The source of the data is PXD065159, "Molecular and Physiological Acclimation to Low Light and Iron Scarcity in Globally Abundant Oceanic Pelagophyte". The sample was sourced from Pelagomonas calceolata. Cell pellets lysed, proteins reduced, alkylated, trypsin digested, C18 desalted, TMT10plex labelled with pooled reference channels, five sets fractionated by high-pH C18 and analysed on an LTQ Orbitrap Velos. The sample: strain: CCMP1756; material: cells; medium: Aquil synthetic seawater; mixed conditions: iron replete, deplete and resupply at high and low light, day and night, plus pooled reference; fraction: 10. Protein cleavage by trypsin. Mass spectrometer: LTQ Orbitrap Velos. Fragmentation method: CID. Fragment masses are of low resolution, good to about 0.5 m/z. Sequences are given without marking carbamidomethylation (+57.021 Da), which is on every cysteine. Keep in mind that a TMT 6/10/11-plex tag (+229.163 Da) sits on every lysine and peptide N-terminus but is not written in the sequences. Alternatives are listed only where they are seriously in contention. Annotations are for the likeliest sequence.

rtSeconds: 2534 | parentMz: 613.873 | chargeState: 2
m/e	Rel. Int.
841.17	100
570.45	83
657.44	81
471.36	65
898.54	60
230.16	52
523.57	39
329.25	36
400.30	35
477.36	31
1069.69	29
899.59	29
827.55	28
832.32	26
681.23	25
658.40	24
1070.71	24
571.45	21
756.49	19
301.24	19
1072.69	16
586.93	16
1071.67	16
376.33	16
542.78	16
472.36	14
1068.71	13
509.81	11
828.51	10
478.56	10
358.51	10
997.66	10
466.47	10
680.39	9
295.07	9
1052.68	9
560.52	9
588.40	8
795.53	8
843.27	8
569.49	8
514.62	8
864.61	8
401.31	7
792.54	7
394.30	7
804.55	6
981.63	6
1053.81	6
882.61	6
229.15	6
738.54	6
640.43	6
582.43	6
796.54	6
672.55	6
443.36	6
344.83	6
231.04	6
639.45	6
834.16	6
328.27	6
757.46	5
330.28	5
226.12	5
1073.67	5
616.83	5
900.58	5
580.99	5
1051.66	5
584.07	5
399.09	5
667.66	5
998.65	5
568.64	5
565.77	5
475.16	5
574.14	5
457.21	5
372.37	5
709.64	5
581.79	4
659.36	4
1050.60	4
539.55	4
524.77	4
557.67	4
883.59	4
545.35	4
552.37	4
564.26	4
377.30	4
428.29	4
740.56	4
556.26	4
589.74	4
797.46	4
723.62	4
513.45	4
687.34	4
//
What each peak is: {"657.44": "y7+", "756.49": "y8+ +V", "827.55": "y9+ +A", "898.54": "y10+ +A", "329.25": "b1+ +V", "400.30": "b2+ +A", "471.36": "b3+ +A", "570.45": "b4+ +V", "795.53": "b7+ +PAG", "882.61": "b8+ +S", "981.63": "b9+ +V", "1052.68": "b10+ +A", "229.15": "y2-NH3+", "328.27": "y3-NH3+", "640.43": "y7-NH3+", "552.37": "b4-H2O+", "864.61": "b8-H2O+", "301.24": "a1+", "372.37": "a2+", "443.36": "a3+", "401.31": "b2+ isotope", "472.36": "b3+ isotope", "571.45": "b4+ isotope", "658.40": "y7+ isotope", "757.46": "y8+ isotope", "828.51": "y9+ isotope", "883.59": "b8+ isotope", "899.59": "y10+ isotope", "1053.81": "b10+ isotope"}
Hits: {"VAAVPAGSVAR": "99%"}
Chemical formula: C51[13C]4H96N15[15N]O15; Calculated monoisotopic mass: 1225.7346 Da; Share of listed intensity explained: 45%; Neutral mass: 1225.731 Da; Residues whose order the peaks leave open: P5-G7